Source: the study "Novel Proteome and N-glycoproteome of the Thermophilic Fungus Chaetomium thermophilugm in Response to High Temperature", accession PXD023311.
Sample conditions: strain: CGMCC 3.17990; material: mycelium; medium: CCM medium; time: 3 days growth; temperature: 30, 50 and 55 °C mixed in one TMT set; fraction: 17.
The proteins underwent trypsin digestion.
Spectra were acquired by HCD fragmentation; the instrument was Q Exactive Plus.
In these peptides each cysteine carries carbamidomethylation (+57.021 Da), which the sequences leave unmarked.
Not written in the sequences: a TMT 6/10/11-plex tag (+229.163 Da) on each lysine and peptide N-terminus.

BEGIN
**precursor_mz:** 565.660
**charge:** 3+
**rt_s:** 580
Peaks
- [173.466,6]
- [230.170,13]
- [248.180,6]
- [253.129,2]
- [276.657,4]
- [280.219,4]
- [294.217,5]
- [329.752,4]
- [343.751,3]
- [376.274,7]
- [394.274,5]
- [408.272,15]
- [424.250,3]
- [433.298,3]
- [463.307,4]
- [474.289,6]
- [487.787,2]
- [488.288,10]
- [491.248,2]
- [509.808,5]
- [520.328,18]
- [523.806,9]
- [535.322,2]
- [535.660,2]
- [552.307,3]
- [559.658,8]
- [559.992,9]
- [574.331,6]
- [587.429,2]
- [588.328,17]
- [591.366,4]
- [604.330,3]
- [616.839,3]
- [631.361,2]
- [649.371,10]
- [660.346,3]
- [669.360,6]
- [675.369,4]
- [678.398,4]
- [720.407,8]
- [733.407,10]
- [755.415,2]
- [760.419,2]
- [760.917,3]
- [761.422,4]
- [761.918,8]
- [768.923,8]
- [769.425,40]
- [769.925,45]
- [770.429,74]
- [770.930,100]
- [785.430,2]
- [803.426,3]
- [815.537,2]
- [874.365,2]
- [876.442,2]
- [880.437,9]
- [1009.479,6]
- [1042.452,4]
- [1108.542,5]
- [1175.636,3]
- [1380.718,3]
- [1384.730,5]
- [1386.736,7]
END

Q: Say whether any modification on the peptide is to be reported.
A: No.

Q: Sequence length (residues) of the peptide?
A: It has 9 residues.

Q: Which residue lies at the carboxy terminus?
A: Lysine (K)

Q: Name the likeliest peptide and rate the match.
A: KVECAEGSK
Posterior probability: 0.99
Runners-up: nothing close

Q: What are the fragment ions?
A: cleaved tag = 230.170, b1^2+ = 294.217, b2^2+ = 343.751, y1 = 376.274, b3^2+ = 408.272, y2 = 463.307, b4^2+ = 488.288, y3 = 520.328, b5^2+ = 523.806, p-H2O^3+ = 559.658, p-H2O^3+ M+1 = 559.992, b1 = 587.429, b6^2+ = 588.328, b7^2+ = 616.839, y4-H2O = 631.361, y4 = 649.371, y5 = 720.407, b3 = 815.537, y6 = 880.437, y7 = 1009.479, y8 = 1108.542, b6 = 1175.636

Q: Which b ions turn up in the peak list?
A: b1, b2, b3, b4, b5, b6 and b7.

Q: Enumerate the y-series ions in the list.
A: y1, y2, y3, y4, y5, y6, y7 and y8.

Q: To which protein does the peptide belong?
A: tRNA (adenine(58)-N(1))-methyltransferase non-catalytic subunit TRM6 (CTHT_0020790, G0S3F1, Chaetomium thermophilum), residues 603 to 611.